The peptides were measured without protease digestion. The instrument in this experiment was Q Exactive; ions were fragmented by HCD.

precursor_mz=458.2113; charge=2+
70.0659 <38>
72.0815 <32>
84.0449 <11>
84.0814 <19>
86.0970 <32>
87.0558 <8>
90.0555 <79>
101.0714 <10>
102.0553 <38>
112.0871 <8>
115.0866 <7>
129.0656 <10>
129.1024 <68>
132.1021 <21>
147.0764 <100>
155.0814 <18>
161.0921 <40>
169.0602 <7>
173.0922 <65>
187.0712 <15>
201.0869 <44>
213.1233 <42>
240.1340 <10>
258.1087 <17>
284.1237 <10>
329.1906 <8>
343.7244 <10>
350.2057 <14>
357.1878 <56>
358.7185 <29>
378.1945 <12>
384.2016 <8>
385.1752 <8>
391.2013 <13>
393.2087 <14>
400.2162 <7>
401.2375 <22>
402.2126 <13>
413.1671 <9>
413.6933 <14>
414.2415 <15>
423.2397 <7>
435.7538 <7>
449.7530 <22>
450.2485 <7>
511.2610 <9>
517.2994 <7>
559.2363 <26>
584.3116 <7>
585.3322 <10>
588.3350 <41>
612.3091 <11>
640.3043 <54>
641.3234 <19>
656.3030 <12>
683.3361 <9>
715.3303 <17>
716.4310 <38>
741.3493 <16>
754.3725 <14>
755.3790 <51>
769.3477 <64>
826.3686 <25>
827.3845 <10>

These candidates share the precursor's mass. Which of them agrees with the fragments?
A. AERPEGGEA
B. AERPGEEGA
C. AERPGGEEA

B, namely AERPGEEGA.

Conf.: 0.99
Peaks accounted for:
- immonium P, 70.07
- immonium E-H2O, 84.04
- y1, 90.06
- immonium E, 102.06
- immonium R-NH3, 112.09
- y2-H2O, 129.07
- y2, 147.08
- PG internal, 155.08
- GE-H2O internal, 169.06
- a2, 173.09
- GE internal, 187.07
- b2, 201.09
- y3-H2O, 258.11
- PGE internal, 284.12
- a3, 329.19
- b3, 357.19
- b7++, 385.18
- PGEE internal, 413.17
- b5, 511.26
- y6, 559.24
- a6, 612.31
- b6, 640.30
- y7, 715.33
- a7, 741.35
- b7, 769.35
- b8, 826.37